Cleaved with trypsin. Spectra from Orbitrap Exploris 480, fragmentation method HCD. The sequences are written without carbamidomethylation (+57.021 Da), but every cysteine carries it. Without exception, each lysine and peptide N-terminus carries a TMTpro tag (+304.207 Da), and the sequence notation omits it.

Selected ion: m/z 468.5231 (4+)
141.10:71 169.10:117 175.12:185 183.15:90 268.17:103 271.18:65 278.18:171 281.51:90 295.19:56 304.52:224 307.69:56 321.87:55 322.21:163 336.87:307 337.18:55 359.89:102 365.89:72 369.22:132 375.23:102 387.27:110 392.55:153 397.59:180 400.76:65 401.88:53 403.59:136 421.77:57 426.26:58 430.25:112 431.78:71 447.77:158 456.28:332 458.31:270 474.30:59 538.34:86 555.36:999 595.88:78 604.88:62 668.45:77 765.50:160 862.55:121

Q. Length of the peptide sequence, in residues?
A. Its length is 13 residues.

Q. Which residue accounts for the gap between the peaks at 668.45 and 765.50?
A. Observed difference: 97.05. Matching residue: proline (P). Residue mass: 97.05.

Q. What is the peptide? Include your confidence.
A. QRPRS(ph)PPLPAVIR
ID confidence: 99%

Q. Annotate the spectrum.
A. {"internal PA-CO": 141.10, "internal PA": 169.10, "y1+": 175.12, "internal PAV": 268.17, "y2-NH3+": 271.18, "y5++": 278.18, "b4+++": 281.51, "b2++": 295.19, "b5+++": 337.18, "y3+": 387.27, "b7+++": 401.88, "b4++": 421.77, "y8++": 431.78, "b5-H3PO4++": 456.28, "y4+": 458.31, "y5-NH3+": 538.34, "y5+": 555.36, "y6+": 668.45, "y7+": 765.50, "y8+": 862.55}

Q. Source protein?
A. ATPase MORC2 (MORC2, Q9Y6X9), residues 611 to 623.

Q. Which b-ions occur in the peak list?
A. b2, b4, b5 and b7.